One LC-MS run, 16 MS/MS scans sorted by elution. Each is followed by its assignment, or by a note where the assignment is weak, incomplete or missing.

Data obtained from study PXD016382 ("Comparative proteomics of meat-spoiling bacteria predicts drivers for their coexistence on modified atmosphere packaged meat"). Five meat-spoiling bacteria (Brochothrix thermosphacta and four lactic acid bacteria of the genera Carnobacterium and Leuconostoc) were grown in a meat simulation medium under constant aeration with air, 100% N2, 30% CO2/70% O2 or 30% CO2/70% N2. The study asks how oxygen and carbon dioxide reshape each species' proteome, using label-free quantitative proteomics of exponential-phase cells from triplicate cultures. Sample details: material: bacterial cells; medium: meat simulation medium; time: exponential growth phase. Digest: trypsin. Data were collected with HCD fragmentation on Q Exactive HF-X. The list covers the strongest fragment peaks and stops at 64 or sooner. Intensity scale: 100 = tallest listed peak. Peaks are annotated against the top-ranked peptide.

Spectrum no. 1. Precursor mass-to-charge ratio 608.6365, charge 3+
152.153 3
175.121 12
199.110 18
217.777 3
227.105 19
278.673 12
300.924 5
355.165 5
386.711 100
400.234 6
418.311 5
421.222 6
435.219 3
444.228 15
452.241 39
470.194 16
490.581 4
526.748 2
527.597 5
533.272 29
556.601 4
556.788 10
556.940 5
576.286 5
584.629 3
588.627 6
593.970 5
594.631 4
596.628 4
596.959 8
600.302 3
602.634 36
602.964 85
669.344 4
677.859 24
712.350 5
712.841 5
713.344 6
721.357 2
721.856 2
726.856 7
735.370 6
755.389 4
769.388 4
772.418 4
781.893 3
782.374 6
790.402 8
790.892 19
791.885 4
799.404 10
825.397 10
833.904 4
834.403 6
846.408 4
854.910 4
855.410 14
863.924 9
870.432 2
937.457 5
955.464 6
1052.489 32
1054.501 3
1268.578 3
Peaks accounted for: 175.121 = y1, 400.234 = y3, 278.673 = y4++, 772.418 = y6, 386.711 = y6++, 444.228 = y7++, 556.788 = y9++, 735.370 = y12++, 490.581 = y12+++, 799.404 = y13++, 533.272 = y13+++, 863.924 = y14++, 576.286 = y14+++, 227.105 = b2, 355.165 = b3, 712.350 = b6, 937.457 = b8, 1052.489 = b9, 526.748 = b9++, 1268.578 = b11, 712.841 = b12++, 825.397 = b14++, 755.389 = y6-NH3, 435.219 = y7-H2O++, 669.344 = y11-H2O++, 726.856 = y12-NH3++, 790.402 = y13-H2O++, 790.892 = y13-NH3++, 854.910 = y14-H2O++, 855.410 = y14-NH3++, 199.110 = a2, 602.634 = precursor-H2O+++, 602.964 = precursor-NH3+++, 713.344 = b12++ isotope
Match: PEQNSRPQN[+0.9840]SERPQR - 0.99
Formula: C72H118N28O28
Calculated mass: 1822.8670 Da
Mass error: +11.3 ppm
Bonds covered: 9 of 14

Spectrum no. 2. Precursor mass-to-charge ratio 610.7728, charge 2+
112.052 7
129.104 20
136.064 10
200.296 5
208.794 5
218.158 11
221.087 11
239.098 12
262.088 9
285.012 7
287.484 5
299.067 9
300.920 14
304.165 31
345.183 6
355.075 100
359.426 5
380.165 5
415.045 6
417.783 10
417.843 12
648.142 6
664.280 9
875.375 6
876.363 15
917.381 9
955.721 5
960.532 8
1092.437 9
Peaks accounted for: 304.165 = y2, 664.280 = y5, 876.363 = y7, 1092.437 = y9, 345.183 = b3, 917.381 = b8
Match: KSEPN[+0.9840]MNDER - 0.75

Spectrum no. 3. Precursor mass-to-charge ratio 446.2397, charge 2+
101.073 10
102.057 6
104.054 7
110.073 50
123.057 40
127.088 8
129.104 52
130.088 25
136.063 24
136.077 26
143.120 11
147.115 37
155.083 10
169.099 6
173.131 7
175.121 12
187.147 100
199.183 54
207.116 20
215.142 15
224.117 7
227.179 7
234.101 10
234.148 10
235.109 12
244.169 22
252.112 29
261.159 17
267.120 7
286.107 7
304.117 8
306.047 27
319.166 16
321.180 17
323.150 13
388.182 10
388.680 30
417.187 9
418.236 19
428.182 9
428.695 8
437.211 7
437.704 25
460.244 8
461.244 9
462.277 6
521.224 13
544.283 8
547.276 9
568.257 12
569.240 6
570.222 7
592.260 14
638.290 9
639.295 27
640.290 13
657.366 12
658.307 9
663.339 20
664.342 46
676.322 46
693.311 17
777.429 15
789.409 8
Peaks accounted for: 147.115 = y1, 319.166 = y3, 418.236 = y4, 547.276 = y5, 676.322 = y6, 789.409 = y7, 215.142 = b2, 129.104 = y1-H2O, 130.088 = y1-NH3, 658.307 = y6-H2O, 187.147 = a2, 102.057 = Imm-E
Match: TLEEVGDK isolated at M+1 - 0.90
Formula: C37H63N9O16
Calculated mass: 889.4393 Da
Bonds covered: 6 of 7

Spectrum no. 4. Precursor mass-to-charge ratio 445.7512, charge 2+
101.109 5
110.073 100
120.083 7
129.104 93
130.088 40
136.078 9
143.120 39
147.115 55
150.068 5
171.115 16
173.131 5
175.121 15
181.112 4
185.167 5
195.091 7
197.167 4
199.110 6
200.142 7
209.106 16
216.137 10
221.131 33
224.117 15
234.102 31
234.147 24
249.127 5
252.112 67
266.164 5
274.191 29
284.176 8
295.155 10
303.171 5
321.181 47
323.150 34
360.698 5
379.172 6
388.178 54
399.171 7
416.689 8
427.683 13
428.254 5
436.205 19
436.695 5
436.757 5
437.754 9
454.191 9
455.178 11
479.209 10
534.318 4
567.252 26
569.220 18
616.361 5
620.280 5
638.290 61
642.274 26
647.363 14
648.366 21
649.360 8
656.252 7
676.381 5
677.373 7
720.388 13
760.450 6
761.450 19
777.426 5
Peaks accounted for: 147.115 = y1, 284.176 = y2, 534.318 = y4, 720.388 = y6, 360.698 = y6++, 171.115 = b2, 129.104 = y1-H2O, 130.088 = y1-NH3, 266.164 = y2-H2O, 143.120 = a2, 101.109 = Imm-K, 110.073 = Imm-H
Match: GLADHLHK - 0.95
Formula: C39H63N13O11
Calculated mass: 889.4770 Da
Mass error: +12.2 ppm
Bonds covered: 4 of 7
Protein: ATP-binding cassette domain-containing protein (KII88_01770, A0AB35FXN7)

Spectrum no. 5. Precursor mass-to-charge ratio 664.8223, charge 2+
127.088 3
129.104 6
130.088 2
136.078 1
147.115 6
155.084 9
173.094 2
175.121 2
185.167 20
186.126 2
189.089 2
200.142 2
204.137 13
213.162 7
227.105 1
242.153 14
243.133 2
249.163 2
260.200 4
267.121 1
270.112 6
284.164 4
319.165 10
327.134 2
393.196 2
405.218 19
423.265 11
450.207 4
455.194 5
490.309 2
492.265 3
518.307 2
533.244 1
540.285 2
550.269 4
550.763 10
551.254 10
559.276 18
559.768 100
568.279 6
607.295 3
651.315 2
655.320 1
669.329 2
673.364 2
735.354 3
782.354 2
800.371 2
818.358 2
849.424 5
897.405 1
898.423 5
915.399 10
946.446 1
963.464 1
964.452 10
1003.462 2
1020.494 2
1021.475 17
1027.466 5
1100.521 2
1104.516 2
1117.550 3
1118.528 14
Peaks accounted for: 175.121 = y1, 393.196 = y3, 492.265 = y4, 607.295 = y5, 735.354 = y6, 898.423 = y7, 1027.466 = y8, 189.089 = b2, 284.164 = b3-H2O, 136.078 = Imm-Y
Match: STIEYQN[+0.9840]VSMR - 0.90
Formula: C55H89N15O21S
Calculated mass: 1327.6078 Da
Mass error: +16.7 ppm
Bonds covered: 8 of 10
Protein: Transcriptional regulator (KIJ07_04630, A0ABS7V431)

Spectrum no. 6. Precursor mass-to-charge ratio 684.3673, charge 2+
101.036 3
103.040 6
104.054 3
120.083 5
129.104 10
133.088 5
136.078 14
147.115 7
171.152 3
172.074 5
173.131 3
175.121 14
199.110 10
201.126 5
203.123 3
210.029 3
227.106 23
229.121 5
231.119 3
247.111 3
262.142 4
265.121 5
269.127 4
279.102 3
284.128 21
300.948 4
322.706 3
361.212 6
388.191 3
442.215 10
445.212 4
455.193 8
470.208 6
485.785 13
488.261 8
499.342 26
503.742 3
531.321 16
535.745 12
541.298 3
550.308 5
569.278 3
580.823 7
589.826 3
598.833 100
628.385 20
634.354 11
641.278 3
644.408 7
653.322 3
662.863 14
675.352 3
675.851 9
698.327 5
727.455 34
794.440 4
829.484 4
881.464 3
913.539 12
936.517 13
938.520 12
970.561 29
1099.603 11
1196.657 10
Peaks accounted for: 175.121 = y1, 499.342 = y4, 628.385 = y5, 727.455 = y6, 913.539 = y7, 970.561 = y8, 485.785 = y8++, 1099.603 = y9, 550.308 = y9++, 1196.657 = y10, 598.833 = y10++, 634.354 = y11++, 101.036 = b1, 172.074 = b2, 269.127 = b3, 455.193 = b5, 641.278 = b6, 541.298 = y9-H2O++, 589.826 = y10-H2O++, 675.851 = precursor-NH3++, 199.110 = int. PE-CO, 201.126 = int. VE-CO, 227.106 = int. PE, 229.121 = int. VE, 284.128 = int. PEG, 470.208 = int. PEGW, 569.278 = int. PEGWV, 698.327 = int. PEGWVE
Match: [+43.0058]-GAPEGWVEPVKR - 0.85
Formula: C61H94N18O18
Calculated mass: 1366.6993 Da
Mass error: +15.1 ppm
Bonds covered: 9 of 11
Protein: Large ribosomal subunit protein uL16 (rplP, A0AB35G080)

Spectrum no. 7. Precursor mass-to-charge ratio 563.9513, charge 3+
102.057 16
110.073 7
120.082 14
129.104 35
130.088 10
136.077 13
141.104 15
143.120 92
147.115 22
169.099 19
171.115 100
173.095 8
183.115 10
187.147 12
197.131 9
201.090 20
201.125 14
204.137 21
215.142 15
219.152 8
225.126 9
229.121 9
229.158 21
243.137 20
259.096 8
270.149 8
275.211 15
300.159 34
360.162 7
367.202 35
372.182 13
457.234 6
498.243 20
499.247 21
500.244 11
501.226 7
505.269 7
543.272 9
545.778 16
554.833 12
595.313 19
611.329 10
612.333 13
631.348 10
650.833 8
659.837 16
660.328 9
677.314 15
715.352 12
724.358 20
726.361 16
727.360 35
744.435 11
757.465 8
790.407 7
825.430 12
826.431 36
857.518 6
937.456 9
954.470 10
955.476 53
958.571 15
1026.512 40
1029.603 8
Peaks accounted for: 147.115 = y1, 275.211 = y2, 505.269 = y4, 677.314 = y6, 790.407 = y7, 545.778 = y10++, 595.313 = y11++, 659.837 = y12++, 724.358 = y13++, 243.137 = b2, 372.182 = b3, 501.226 = b4, 129.104 = y1-H2O, 130.088 = y1-NH3, 650.833 = y12-H2O++, 715.352 = y13-H2O++, 225.126 = b2-H2O, 102.057 = a1, 215.142 = a2
Match: [+27.9949]-TLEEVGDKLGDDDKK - 0.50 or T[+27.9949]LEEVGDKLGDDDKK - 0.35

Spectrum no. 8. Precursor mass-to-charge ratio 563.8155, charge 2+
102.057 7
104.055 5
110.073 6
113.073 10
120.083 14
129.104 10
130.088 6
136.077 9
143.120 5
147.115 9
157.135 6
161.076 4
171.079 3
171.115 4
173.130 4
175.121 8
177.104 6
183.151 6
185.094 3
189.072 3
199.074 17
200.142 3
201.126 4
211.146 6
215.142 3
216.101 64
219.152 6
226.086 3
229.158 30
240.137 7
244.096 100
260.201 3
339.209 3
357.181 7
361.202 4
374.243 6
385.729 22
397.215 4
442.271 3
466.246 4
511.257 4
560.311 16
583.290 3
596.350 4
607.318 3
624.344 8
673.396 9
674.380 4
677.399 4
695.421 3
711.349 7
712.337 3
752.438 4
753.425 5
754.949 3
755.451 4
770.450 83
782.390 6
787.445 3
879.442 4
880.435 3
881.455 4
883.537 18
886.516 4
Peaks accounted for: 147.115 = y1, 260.201 = y2, 374.243 = y3, 560.311 = y5, 673.396 = y6, 770.450 = y7, 385.729 = y7++, 883.537 = y8, 442.271 = y8++, 244.096 = b2, 357.181 = b3, 624.344 = b6, 129.104 = y1-H2O, 130.088 = y1-NH3, 752.438 = y7-H2O, 753.425 = y7-NH3, 226.086 = b2-H2O, 216.101 = a2, 596.350 = a6, 143.120 = int. LG-CO, 171.115 = int. LG, 183.151 = int. LP-CO, 211.146 = int. LP, 397.215 = int. PLGE, 511.257 = int. PLGEN, 102.057 = Imm-E
Match: [+57.0215]-GELPLGENLK - 0.65 or GE[+57.0215]LPLGENLK - 0.05

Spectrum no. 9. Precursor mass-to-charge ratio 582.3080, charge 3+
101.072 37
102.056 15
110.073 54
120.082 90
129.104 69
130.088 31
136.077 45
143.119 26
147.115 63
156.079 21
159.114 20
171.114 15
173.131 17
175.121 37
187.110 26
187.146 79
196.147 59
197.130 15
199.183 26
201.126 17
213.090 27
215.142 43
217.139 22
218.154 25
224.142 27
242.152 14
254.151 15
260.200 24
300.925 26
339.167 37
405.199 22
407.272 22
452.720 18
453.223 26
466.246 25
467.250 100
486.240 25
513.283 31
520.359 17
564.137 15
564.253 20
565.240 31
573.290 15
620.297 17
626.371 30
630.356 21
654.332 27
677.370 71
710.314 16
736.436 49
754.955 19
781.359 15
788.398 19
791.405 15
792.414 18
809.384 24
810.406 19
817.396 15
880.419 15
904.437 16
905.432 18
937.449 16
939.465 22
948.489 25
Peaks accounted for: 147.115 = y1, 260.200 = y2, 407.272 = y3, 520.359 = y4, 736.436 = y6, 654.332 = y11++, 187.110 = b2, 809.384 = b7, 405.199 = b7++, 880.419 = b8, 129.104 = y1-H2O, 130.088 = y1-NH3, 339.167 = b6-NH3++, 159.114 = a2, 466.246 = int. SLHQ, 101.072 = Imm-Q, 102.056 = Imm-E, 110.073 = Imm-H, 120.082 = Imm-F
Match: VSLHQEDAQSEIFLK isolated at M+1 - 0.95
Formula: C77H122N20O26
Calculated mass: 1742.8839 Da
Bonds covered: 9 of 14
Protein: Segregation and condensation protein A (scpA, A0AB35G1D2)

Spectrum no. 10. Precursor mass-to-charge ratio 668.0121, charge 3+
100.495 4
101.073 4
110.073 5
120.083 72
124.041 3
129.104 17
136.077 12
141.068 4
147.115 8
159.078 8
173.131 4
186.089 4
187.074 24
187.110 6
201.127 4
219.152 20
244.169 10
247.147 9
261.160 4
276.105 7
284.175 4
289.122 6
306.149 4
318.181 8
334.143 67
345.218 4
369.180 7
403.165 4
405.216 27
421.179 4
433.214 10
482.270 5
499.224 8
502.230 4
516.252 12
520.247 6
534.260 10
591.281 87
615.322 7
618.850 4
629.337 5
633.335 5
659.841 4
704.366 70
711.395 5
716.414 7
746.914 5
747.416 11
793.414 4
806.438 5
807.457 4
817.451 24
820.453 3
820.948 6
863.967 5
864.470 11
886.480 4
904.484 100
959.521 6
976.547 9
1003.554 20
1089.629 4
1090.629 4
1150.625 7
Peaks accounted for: 147.115 = y1, 284.175 = y2, 806.438 = y7, 976.547 = y9, 1089.629 = y10, 618.850 = y11++, 711.395 = y13++, 746.914 = y14++, 820.453 = y15++, 863.967 = y16++, 276.105 = b3, 129.104 = y1-H2O, 959.521 = y9-NH3, 101.073 = a2, 110.073 = Imm-H, 120.083 = Imm-F, 820.948 = y15++ isotope, 1090.629 = y10 isotope
Match: AGM[+15.9949]SFANAFLGINHSLAHK - 0.98
Formula: C89H136N26O25S
Calculated mass: 2000.9891 Da
Mass error: +12.7 ppm
Bonds covered: 10 of 18
Protein: Aldehyde-alcohol dehydrogenase (adhE, A0AB35G039)

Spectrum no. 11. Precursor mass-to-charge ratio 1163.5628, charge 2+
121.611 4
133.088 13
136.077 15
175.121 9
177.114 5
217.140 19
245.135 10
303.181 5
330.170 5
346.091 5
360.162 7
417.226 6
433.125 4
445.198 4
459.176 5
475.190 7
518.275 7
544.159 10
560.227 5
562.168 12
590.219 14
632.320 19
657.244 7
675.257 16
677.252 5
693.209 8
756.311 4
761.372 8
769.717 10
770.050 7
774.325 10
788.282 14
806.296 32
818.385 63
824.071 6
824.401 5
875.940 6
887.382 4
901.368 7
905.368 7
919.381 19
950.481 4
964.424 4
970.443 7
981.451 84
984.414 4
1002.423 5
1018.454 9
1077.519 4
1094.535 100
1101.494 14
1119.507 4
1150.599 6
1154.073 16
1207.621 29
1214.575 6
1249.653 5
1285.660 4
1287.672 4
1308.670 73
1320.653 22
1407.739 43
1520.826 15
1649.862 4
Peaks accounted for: 818.385 = y7, 981.451 = y8, 1094.535 = y9, 1207.621 = y10, 1308.670 = y11, 1407.739 = y12, 1520.826 = y13, 1649.862 = y14, 245.135 = b2, 360.162 = b3, 475.190 = b4, 590.219 = b5, 677.252 = b6, 806.296 = b7, 919.381 = b8, 1018.454 = b9, 1119.507 = b10, 964.424 = y8-NH3, 788.282 = b7-H2O, 901.368 = b8-H2O, 1101.494 = b10-H2O, 1214.575 = b11-H2O, 217.140 = a2, 330.170 = int. SEI, 346.091 = int. DDD, 433.125 = int. DDDS, 445.198 = int. DSEI, 459.176 = int. IDDD, 136.077 = Imm-Y
Match: MIDDDSEIVTIIYGENT[+27.9949]NQK - 0.35

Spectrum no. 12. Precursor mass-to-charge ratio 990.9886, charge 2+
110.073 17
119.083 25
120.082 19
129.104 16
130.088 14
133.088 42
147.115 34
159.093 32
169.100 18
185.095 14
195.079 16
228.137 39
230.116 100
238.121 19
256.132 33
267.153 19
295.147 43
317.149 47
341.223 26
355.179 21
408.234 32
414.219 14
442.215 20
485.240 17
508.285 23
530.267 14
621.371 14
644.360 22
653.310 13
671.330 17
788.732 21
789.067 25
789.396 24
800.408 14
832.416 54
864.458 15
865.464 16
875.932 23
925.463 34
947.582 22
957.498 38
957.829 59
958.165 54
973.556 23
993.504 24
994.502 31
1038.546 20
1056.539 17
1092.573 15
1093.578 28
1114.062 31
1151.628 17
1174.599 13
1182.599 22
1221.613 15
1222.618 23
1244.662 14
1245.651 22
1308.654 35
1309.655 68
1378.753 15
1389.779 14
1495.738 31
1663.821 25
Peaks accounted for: 147.115 = y1, 508.285 = y4, 621.371 = y5, 864.458 = y7, 993.504 = y8, 1092.573 = y9, 1221.613 = y10, 1308.654 = y11, 230.116 = b2, 317.149 = b3, 485.240 = b5, 671.330 = b6, 129.104 = y1-H2O, 130.088 = y1-NH3, 653.310 = b6-H2O, 238.121 = int. SPA-H2O, 256.132 = int. SPA, 355.179 = int. PAW, 442.215 = int. SPAW, 159.093 = Imm-W, 865.464 = y7 isotope, 994.502 = y8 isotope, 1093.578 = y9 isotope, 1222.618 = y10 isotope, 1309.655 = y11 isotope
Match: TQSPAWSEVEQDIM[+15.9949]TLK isolated at M+2 - 0.98
Formula: C85H135N21O31S
Calculated mass: 1977.9354 Da
Bonds covered: 11 of 16
Protein: Phosphoenolpyruvate carboxylase (ppcA, A0AB35G241)

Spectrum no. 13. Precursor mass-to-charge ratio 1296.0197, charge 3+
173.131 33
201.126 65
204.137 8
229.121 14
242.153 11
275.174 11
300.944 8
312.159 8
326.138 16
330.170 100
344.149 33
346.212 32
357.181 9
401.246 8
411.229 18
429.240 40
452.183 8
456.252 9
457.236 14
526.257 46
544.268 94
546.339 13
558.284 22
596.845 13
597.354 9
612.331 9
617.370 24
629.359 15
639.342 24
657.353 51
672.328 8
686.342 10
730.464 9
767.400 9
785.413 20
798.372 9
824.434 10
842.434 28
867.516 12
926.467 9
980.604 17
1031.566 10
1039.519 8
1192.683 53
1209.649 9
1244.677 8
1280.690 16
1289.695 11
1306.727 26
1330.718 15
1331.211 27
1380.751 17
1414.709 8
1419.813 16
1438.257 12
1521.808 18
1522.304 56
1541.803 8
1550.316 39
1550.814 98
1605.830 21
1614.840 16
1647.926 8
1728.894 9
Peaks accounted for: 204.137 = y2, 275.174 = y3, 346.212 = y4, 617.370 = y7, 867.516 = y9, 980.604 = y10, 1192.683 = y12, 596.845 = y12++, 1306.727 = y13, 1419.813 = y14, 1647.926 = y16, 1209.649 = y24++, 1280.690 = y26++, 1331.211 = y27++, 1380.751 = y28++, 1438.257 = y29++, 1522.304 = y31++, 1550.814 = y32++, 1614.840 = y33++, 1728.894 = y35++, 201.126 = b2, 330.170 = b3, 429.240 = b4, 544.268 = b5, 657.353 = b6, 785.413 = b7, 842.434 = b8, 1289.695 = y13-NH3, 1541.803 = y32-H2O++, 1605.830 = y33-H2O++, 312.159 = b3-H2O, 411.229 = b4-H2O, 526.257 = b5-H2O, 639.342 = b6-H2O, 767.400 = b7-H2O, 173.131 = a2, 401.246 = a4, 629.359 = a6, 229.121 = int. EV, 242.153 = int. IQ, 326.138 = int. EVD-H2O, 344.149 = int. EVD, 357.181 = int. DIQ, 456.252 = int. VDIQ, 457.236 = int. LEVD
Match: SLEVDIQGPADVTAADLQ[+0.9840]AGADVEVLNPDLHIATVAAGK isolated at M+1 - 0.90
Formula: C168H274N44O61
Calculated mass: 3883.9691 Da
Bonds covered: 22 of 38
Protein: DNA-directed RNA polymerase subunit alpha (rpoA, A0AB35G077)

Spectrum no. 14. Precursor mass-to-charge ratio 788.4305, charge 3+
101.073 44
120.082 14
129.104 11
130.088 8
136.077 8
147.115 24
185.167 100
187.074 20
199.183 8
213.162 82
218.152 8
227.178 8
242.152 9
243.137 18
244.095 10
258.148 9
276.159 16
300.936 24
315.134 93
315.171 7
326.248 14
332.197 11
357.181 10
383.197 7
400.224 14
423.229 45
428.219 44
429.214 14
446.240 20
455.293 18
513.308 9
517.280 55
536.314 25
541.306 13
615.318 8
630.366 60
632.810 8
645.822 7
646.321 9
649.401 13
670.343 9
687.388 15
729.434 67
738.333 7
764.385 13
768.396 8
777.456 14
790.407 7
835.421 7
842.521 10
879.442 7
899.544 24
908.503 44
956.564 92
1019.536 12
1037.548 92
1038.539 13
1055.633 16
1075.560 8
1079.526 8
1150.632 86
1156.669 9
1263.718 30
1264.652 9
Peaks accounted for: 147.115 = y1, 218.152 = y2, 332.197 = y3, 446.240 = y4, 517.280 = y5, 630.366 = y6, 729.434 = y7, 842.521 = y8, 899.544 = y9, 956.564 = y10, 1055.633 = y11, 213.162 = b2, 326.248 = b3, 455.293 = b4, 1079.526 = b10, 129.104 = y1-H2O, 130.088 = y1-NH3, 315.171 = y3-NH3, 429.214 = y4-NH3, 790.407 = b7-H2O, 185.167 = a2, 199.183 = int. II-CO, 227.178 = int. II, 243.137 = int. IE, 258.148 = int. TVG, 101.073 = Imm-Q
Match: VIIEVTEAAEQTVGGIVLANNAK + an aluminium ion in place of three protons (+23.958 Da) (site open) - 0.90

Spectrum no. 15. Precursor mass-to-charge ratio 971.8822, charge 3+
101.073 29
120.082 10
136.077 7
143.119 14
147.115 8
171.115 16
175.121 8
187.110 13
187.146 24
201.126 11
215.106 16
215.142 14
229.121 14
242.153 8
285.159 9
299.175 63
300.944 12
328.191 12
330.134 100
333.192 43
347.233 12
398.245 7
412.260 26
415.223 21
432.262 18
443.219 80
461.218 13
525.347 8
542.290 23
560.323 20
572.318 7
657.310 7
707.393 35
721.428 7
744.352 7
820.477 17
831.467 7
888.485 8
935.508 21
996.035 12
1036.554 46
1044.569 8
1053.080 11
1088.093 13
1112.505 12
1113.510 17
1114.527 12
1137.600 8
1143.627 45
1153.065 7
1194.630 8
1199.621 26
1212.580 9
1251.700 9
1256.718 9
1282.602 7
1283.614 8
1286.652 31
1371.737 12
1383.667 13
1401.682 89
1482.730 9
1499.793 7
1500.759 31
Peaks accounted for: 147.115 = y1, 347.233 = y3, 1143.627 = y10, 572.318 = y10++, 1256.718 = y11, 1371.737 = y12, 1499.793 = y13, 888.485 = y15++, 996.035 = y18++, 1088.093 = y20++, 1194.630 = y22++, 171.115 = b2, 299.175 = b3, 412.260 = b4, 525.347 = b5, 721.428 = b7-NH3, 143.119 = a2, 242.153 = int. ALG, 285.159 = int. NVA, 398.245 = int. INVA, 101.073 = Imm-Q, 136.077 = Imm-Y
Match: GLQIINVALGGTLYQDLPSQYHALTVK isolated at M+1 - 0.98
Formula: C133H214N34O39
Calculated mass: 2911.5807 Da
Bonds covered: 13 of 26
Protein: Gamma-glutamyl-gamma-aminobutyrate hydrolase family protein (KII88_08880, A0AB35G198)

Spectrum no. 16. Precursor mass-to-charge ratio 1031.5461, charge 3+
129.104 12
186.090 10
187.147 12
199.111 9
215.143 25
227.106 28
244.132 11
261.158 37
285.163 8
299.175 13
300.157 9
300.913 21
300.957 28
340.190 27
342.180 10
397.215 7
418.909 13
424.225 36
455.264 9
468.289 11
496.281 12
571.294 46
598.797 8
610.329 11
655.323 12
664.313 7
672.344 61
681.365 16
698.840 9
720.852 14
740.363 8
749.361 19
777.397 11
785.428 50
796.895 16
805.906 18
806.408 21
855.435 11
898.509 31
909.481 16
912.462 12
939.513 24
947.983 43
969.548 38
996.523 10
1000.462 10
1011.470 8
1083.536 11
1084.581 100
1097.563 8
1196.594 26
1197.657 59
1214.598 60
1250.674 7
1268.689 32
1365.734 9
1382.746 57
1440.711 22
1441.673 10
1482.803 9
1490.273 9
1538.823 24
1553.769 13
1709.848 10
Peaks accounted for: 261.158 = y2, 424.225 = y3, 571.294 = y4, 672.344 = y5, 785.428 = y6, 898.509 = y7, 969.548 = y8, 1084.581 = y9, 1197.657 = y10, 1268.689 = y11, 1382.746 = y12, 1538.823 = y14, 939.513 = y17++, 215.143 = b2, 909.481 = b9, 996.523 = b10, 1083.536 = b11, 1214.598 = b12, 1440.711 = b14, 720.852 = b14++, 1553.769 = b15, 777.397 = b15++, 805.906 = b16++, 1709.848 = b17, 855.435 = b17++, 912.462 = b18++, 947.983 = b19++, 1097.563 = b22++, 129.104 = y1-H2O, 244.132 = y2-NH3, 655.323 = y5-NH3, 1250.674 = y11-H2O, 1365.734 = y12-NH3, 1196.594 = b12-H2O, 598.797 = b12-H2O++, 796.895 = b16-H2O++, 187.147 = a2, 186.090 = int. QG, 199.111 = int. PE-CO, 227.106 = int. PE, 299.175 = int. QGI, 300.157 = int. ELG, 340.190 = int. PEL, 342.180 = int. GVNA, 397.215 = int. PELG, 496.281 = int. PELGV, 610.329 = int. PELGVN, 806.408 = b16++ isotope
Match: ITSQGITAHSSMPELGVNAIDALLTFYNK isolated at M+1 - 0.99
Formula: C137H219N35O44S
Calculated mass: 3090.5696 Da
Bonds covered: 19 of 28